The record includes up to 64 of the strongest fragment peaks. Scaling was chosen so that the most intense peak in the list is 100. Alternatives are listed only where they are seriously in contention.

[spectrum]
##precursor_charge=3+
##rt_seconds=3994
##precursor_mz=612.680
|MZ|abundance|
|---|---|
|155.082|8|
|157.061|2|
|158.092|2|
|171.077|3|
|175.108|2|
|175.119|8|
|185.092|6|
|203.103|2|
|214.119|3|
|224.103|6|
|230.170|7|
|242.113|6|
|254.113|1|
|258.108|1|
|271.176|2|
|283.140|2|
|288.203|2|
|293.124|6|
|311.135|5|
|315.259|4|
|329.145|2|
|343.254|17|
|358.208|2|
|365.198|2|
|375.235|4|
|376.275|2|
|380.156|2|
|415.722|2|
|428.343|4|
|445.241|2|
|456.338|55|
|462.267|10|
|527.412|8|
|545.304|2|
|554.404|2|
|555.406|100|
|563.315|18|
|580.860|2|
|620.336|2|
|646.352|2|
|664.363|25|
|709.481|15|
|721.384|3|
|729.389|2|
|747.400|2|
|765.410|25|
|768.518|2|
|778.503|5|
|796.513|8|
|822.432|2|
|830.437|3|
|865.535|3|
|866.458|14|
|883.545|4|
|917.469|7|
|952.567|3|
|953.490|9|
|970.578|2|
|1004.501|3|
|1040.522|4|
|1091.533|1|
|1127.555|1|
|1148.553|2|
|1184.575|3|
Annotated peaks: internal PG = 155.08, y1-NH3 = 158.09, internal TT-CO = 175.11, y1 = 175.12, internal TT-H2O = 185.09, internal TT = 203.10, internal PGS-H2O = 224.10, intact tag = 230.17, internal PGS = 242.11, y2-NH3 = 271.18, y2 = 288.20, a1 = 315.26, internal PGSS = 329.15, b1 = 343.25, y3-NH3 = 358.21, y3 = 375.24, a2 = 428.34, y4-NH3 = 445.24, b2 = 456.34, y4 = 462.27, a3 = 527.41, y5-H2O = 545.30, b3 = 555.41, y5 = 563.32, y6-H2O = 646.35, y6 = 664.36, b5 = 709.48, y15^2 = 747.40, y7 = 765.41, a6 = 768.52, b6-H2O = 778.50, b6 = 796.51, b7-H2O = 865.54, y8 = 866.46, b7 = 883.55, b8-H2O = 952.57, y9 = 953.49, b8 = 970.58, y10 = 1040.52, y11 = 1127.56, y12 = 1184.58
Peptide candidates: {"(+229.16)-LLVPGSSSTTTTSSLR": "99%"}
PTMs: a TMT 6/10/11-plex tag on the N-terminus
Formula: C75[13C]4H139N20[15N]O28
Calculated monoisotopic mass: 1835.0203 Da
Matched intensity: 87%
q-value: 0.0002
Observed mass: 1835.018 Da

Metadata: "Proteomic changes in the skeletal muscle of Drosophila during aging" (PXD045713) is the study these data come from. The sample under study is from Drosophila melanogaster. Recorded for this sample: run type: fraction series; strain: w1118; material: thorax (skeletal muscle), male; mixed conditions: age 1 week and 8 weeks; fraction: 8. Enzyme used for proteolysis: trypsin. Instrument: Orbitrap Fusion; fragmentation: HCD.